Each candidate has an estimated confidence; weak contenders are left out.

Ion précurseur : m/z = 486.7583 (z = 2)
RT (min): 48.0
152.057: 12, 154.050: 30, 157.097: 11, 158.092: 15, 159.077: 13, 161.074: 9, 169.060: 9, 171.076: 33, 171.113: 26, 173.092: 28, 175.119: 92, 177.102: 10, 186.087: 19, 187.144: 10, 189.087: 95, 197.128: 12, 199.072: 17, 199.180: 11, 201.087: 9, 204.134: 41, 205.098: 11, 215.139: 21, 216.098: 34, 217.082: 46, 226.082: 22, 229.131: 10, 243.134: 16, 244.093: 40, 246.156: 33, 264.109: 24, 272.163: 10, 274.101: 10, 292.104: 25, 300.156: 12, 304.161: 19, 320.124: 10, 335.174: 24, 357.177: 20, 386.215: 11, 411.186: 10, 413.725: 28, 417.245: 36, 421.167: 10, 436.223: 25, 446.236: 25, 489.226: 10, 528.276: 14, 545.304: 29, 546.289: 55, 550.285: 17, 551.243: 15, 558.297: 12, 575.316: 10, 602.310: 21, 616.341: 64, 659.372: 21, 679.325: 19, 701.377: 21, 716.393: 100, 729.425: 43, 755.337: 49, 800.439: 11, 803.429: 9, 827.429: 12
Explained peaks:
175.119 → y1
304.161 → y2
417.245 → y3
546.289 → y4
659.372 → y5
716.393 → y6
158.092 → y1-17
528.276 → y4-18
827.429 → y7-17
413.725 → y7-18^2
229.131 → a3
300.156 → int(GLE)
Proposed peptides:
* AGQGLEIER (very strong)
Formula: C40H69N13O15
Theoretical neutral mass: 971.5036 Da
Matched intensity: 26%
Backbone bonds with an ion: 6 of 8
Protein match: DNA-binding protein, putative (SPO1583, Q5LT31)
Location: 104-112
Organism: Ruegeria pomeroyi
Order taken from the database: A1-Q3
Likely interfering peptide: SEGFDTMGK/2 at m/z 486.21, with y2 204.134, b2 217.082, b3 274.101, y3 335.174, y4 436.223, y7 755.337

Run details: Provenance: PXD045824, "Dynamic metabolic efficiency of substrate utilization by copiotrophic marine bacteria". The study's record names Alteromonas macleodii and Ruegeria pomeroyi DSS-3. Recorded for this sample: strain: DSS-3; material: cells; medium: glucose + acetate. Proteolysis: trypsin. Run on Orbitrap Fusion.